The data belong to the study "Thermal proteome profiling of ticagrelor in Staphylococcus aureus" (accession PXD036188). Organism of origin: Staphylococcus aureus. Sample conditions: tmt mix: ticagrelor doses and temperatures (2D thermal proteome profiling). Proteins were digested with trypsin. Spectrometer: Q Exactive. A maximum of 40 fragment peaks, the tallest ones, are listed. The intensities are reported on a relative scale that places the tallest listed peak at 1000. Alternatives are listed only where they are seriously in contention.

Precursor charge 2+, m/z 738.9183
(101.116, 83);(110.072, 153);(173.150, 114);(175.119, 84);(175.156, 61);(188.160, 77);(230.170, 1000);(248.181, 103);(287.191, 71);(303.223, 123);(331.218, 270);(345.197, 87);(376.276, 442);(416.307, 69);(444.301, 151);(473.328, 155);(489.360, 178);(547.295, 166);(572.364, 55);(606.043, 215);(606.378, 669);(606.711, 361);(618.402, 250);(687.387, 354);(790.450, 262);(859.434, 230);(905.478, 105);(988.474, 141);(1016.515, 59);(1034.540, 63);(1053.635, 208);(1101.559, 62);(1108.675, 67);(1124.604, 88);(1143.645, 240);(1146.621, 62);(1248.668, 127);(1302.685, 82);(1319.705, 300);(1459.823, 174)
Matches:
  [TMT6plex]-TLQDGDEIK[TMT6plex] 0.99
Modified residues: a TMT 6/10/11-plex tag on the N-terminus and a TMT 6/10/11-plex tag on K9; Calculated mass: 1475.8237 Da; Precursor mass error: -1.1 ppm; Order not shown by the fragments: G5-D6
Peak annotations:
376.276: y1
489.360: y2
618.402: y3
790.450: y5
905.478: y6
1146.621: y8
331.218: b1
444.301: b2
572.364: b3
687.387: b4
859.434: b6
988.474: b7
1101.559: b8
1016.515: y7-NH3
303.223: a1
416.307: a2
230.170: intact tag